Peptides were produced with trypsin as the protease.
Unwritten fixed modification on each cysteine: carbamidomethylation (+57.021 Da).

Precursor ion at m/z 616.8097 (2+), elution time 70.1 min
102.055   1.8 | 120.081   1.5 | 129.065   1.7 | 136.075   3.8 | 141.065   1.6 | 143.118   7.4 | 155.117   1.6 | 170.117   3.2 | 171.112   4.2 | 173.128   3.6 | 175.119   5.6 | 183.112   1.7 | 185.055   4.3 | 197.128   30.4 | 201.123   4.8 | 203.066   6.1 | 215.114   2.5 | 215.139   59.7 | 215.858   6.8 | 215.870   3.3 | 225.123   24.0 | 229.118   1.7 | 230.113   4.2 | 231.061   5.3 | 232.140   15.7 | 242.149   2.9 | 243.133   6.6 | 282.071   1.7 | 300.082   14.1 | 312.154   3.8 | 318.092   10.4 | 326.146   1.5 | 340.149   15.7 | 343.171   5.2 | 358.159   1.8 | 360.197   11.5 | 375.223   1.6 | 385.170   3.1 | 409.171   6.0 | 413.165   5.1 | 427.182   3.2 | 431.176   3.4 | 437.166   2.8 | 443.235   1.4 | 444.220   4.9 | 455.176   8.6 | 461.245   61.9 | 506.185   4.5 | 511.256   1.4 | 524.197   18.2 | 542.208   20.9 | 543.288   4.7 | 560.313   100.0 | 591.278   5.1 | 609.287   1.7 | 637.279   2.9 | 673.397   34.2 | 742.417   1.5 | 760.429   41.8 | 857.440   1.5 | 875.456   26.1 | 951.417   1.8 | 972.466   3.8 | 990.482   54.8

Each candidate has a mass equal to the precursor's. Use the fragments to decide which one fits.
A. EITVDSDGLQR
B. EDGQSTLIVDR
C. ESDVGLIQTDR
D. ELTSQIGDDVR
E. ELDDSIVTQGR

(E)
A count of matched b and y ions gives 3 for A, 1 for B, 2 for C, 3 for D and 11 for E.

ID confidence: high, 99%
Labelled peaks: 102.06 is a1+; 173.13 is int. SI-CO; 175.12 is y1+; 183.11 is int. SI-H2O; 185.06 is int. DS-H2O; 201.12 is int. SI; 203.07 is int. DS; 215.11 is y2-NH3+; 215.14 is a2+; 225.12 is b2-H2O+; 229.12 is int. LD; 230.11 is int. TQ; 231.06 is int. DD; 232.14 is y2+; 243.13 is b2+; 300.08 is int. DDS-H2O; 318.09 is int. DDS; 340.15 is b3-H2O+; 343.17 is y3-NH3+; 358.16 is b3+; 360.20 is y3+; 431.18 is int. LDDS; 443.24 is y4-H2O+; 444.22 is y4-NH3+; 455.18 is b4-H2O+; 461.25 is y4+; 542.21 is b5-H2O+; 543.29 is y5-NH3+; 560.31 is y5+; 673.40 is y6+; 742.42 is y7-H2O+; 760.43 is y7+; 857.44 is y8-H2O+; 875.46 is y8+; 972.47 is y9-H2O+; 990.48 is y9+